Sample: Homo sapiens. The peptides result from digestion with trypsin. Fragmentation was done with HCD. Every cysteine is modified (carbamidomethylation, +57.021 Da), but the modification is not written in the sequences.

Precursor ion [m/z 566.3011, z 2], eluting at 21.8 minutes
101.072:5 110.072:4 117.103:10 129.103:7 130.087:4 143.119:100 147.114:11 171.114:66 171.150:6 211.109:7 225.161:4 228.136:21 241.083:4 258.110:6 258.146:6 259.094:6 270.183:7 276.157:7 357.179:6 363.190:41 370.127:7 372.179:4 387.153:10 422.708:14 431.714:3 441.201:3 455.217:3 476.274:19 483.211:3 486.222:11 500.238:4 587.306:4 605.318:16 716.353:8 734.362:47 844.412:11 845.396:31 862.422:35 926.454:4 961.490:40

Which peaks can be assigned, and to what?
101.072 [immonium Q] | 129.103 [y1-H2O] | 130.087 [y1-NH3] | 143.119 [a2] | 147.114 [y1] | 171.114 [b2] | 228.136 [internal-VQ] | 241.083 [internal-EE-H2O] | 258.110 [internal-QE] | 258.146 [y2-H2O] | 259.094 [internal-EE] | 270.183 [b3] | 276.157 [y2] | 357.179 [internal-VQE] | 363.190 [y3] | 372.179 [internal-EEI] | 387.153 [internal-QEE] | 422.708 [y7-H2O++] | 431.714 [y7++] | 476.274 [y4] | 486.222 [internal-VQEE] | 500.238 [internal-QEEI] | 587.306 [y5-H2O] | 605.318 [y5] | 716.353 [y6-H2O] | 734.362 [y6] | 844.412 [y7-H2O] | 845.396 [y7-NH3] | 862.422 [y7] | 961.490 [y8]

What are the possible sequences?
AVVQEEISQ[Deamidated]K, 99%

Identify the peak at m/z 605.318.
That peak, m/z 605.318, is y5: the last 5 residues (EISQK), charge 1+.